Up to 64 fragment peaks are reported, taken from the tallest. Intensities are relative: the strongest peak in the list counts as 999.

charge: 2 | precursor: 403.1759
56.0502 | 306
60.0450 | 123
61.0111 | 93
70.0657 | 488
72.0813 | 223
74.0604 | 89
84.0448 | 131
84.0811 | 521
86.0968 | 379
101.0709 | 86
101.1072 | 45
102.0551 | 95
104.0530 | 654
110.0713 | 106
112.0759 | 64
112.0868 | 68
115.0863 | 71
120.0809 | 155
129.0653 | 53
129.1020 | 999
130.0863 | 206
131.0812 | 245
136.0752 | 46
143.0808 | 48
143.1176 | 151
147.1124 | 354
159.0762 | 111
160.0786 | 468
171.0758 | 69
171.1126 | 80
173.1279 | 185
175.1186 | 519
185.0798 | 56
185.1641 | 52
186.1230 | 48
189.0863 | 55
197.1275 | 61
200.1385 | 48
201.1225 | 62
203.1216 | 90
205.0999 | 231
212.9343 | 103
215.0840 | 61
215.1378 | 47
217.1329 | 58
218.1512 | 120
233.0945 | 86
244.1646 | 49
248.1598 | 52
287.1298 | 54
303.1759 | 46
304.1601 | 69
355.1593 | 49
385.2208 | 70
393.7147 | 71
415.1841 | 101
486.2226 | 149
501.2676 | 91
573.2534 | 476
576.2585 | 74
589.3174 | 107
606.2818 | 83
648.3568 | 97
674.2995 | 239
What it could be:
* MTSACHR	0.98
Theoretical neutral mass: 804.3371 Da
Mass error: +0.2 ppm
Intensity explained: 29%
Backbone bonds with an ion: 5 of 6
Protein's organism: Rattus norvegicus
Stretches of unproven order: C5-H6
Ion assignments:
56.0502 | 306 (?)
60.0450 | 123 (S immonium)
61.0111 | 93 (?)
70.0657 | 488 (?)
72.0813 | 223 (?)
74.0604 | 89 (T immonium)
84.0448 | 131 (?)
84.0811 | 521 (?)
86.0968 | 379 (?)
101.0709 | 86 (?)
101.1072 | 45 (?)
102.0551 | 95 (?)
104.0530 | 654 (M immonium)
110.0713 | 106 (H immonium)
112.0759 | 64 (?)
112.0868 | 68 (R-NH3 immonium)
115.0863 | 71 (?)
120.0809 | 155 (?)
129.0653 | 53 (?)
129.1020 | 999 (?)
130.0863 | 206 (?)
131.0812 | 245 (?)
136.0752 | 46 (?)
143.0808 | 48 (?)
143.1176 | 151 (?)
147.1124 | 354 (?)
159.0762 | 111 (?)
160.0786 | 468 (?)
171.0758 | 69 (?)
171.1126 | 80 (?)
173.1279 | 185 (?)
175.1186 | 519 (y1)
185.0798 | 56 (?)
185.1641 | 52 (?)
186.1230 | 48 (?)
189.0863 | 55 (?)
197.1275 | 61 (?)
200.1385 | 48 (?)
201.1225 | 62 (?)
203.1216 | 90 (?)
205.0999 | 231 (a2)
212.9343 | 103 (?)
215.0840 | 61 (b2-H2O)
215.1378 | 47 (?)
217.1329 | 58 (?)
218.1512 | 120 (?)
233.0945 | 86 (b2)
244.1646 | 49 (?)
248.1598 | 52 (?)
287.1298 | 54 (y5^2)
303.1759 | 46 (?)
304.1601 | 69 (?)
355.1593 | 49 (?)
385.2208 | 70 (?)
393.7147 | 71 (?)
415.1841 | 101 (y3)
486.2226 | 149 (y4)
501.2676 | 91 (?)
573.2534 | 476 (y5)
576.2585 | 74 (?)
589.3174 | 107 (?)
606.2818 | 83 (?)
648.3568 | 97 (?)
674.2995 | 239 (y6)

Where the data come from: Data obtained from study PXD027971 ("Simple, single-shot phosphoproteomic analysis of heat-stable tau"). Organisms in this study: Macaca mulatta and Rattus norvegicus. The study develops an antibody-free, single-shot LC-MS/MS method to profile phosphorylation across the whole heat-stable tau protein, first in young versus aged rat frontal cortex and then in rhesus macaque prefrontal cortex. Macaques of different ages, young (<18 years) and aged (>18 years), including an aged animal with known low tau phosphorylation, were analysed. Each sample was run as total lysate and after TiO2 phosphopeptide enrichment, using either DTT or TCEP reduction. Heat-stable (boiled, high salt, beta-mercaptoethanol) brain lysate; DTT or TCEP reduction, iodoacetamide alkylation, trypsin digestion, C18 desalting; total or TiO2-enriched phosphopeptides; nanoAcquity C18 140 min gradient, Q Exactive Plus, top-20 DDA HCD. Digestion enzyme: trypsin.